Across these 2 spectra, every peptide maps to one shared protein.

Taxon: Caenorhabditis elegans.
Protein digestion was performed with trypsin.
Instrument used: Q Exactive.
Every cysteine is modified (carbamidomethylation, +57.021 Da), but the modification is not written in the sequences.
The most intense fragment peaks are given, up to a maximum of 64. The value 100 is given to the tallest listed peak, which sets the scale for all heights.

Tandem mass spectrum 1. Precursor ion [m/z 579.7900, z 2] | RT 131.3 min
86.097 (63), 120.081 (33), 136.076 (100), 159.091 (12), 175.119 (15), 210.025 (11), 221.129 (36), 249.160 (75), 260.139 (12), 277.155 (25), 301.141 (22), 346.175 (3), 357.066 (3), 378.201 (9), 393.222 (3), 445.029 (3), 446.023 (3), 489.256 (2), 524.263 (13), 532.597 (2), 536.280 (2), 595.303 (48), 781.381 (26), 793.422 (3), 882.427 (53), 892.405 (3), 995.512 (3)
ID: YLTWAMFAR
Confidence in the match: 0.99
Marked peaks:
86.097 63 imm(L/I)
120.081 33 imm(F)
136.076 100 imm(Y)
159.091 12 imm(W)
175.119 15 y1
210.025 11 ?
221.129 36 ?
249.160 75 a2
260.139 12 ?
277.155 25 b2
301.141 22 ?
346.175 3 ?
357.066 3 ?
378.201 9 b3
393.222 3 y3
445.029 3 ?
446.023 3 ?
489.256 2 y8-H2O++
524.263 13 y4
532.597 2 ?
536.280 2 ?
595.303 48 y5
781.381 26 y6
793.422 3 ?
882.427 53 y7
892.405 3 ?
995.512 3 y8

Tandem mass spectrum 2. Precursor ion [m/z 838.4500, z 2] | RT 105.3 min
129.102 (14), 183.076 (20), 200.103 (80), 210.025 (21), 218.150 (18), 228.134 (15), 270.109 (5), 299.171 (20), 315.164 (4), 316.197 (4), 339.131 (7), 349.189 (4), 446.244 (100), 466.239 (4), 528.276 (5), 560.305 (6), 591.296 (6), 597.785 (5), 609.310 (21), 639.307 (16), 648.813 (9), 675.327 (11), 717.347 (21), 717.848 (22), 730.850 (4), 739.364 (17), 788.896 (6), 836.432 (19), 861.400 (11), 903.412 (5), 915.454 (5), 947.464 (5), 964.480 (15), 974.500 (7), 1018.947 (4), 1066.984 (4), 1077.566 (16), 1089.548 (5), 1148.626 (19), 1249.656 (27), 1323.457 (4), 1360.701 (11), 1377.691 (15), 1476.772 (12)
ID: AQVQTAIQNLYPMAK
Confidence in the match: 0.99
Marked peaks:
129.102 14 y1-H2O
183.076 20 b2-NH3
200.103 80 b2
210.025 21 ?
218.150 18 y2
228.134 15 int QV
270.109 5 ?
299.171 20 b3
315.164 4 ?
316.197 4 ?
339.131 7 ?
349.189 4 y3
446.244 100 y4
466.239 4 ?
528.276 5 b5
560.305 6 ?
591.296 6 ?
597.785 5 ?
609.310 21 y5
639.307 16 ?
648.813 9 ?
675.327 11 ?
717.347 21 ?
717.848 22 ?
730.850 4 ?
739.364 17 ?
788.896 6 ?
836.432 19 y7
861.400 11 ?
903.412 5 ?
915.454 5 ?
947.464 5 y8-NH3
964.480 15 y8
974.500 7 ?
1018.947 4 ?
1066.984 4 ?
1077.566 16 y9
1089.548 5 ?
1148.626 19 y10
1249.656 27 y11
1323.457 4 ?
1360.701 11 y12-NH3
1377.691 15 ?
1476.772 12 y13

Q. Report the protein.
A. P-type domain-containing protein (aagr-2, Q21750).

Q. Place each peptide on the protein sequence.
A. YLTWAMFAR (197-205), AQVQTAIQNLYPMAK (397-411).

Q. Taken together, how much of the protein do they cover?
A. In residues: 24 of 955, or 3%.